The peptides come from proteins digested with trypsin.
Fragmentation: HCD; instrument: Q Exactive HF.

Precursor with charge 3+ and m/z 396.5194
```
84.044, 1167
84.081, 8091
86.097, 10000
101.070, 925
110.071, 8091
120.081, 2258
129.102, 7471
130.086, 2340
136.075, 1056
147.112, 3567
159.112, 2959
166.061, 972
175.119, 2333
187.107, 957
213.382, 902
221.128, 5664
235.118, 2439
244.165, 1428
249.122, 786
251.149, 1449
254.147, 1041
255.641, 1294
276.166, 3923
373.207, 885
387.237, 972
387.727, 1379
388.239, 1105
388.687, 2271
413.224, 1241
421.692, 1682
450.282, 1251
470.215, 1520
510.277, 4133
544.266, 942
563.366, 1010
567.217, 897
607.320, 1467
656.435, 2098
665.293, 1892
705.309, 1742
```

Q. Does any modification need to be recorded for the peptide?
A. No modification to report.

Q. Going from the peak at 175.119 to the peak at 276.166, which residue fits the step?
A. Gap of 101.047 observed, consistent with residue mass 101.048 for threonine (T).

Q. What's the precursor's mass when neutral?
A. That works out to 1186.536 Da: (m/z − 1.00728) × 3.

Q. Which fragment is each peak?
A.
175.119,y1
276.166,y2
705.309,y6
421.692,y7 2+
470.215,y8 2+
249.122,b2
221.128,a2
84.044,E-H2O immonium
110.071,H immonium
120.081,F immonium

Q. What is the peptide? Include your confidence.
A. TFPHENADTR [high]

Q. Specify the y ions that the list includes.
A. y1, y2, y6, y7 and y8.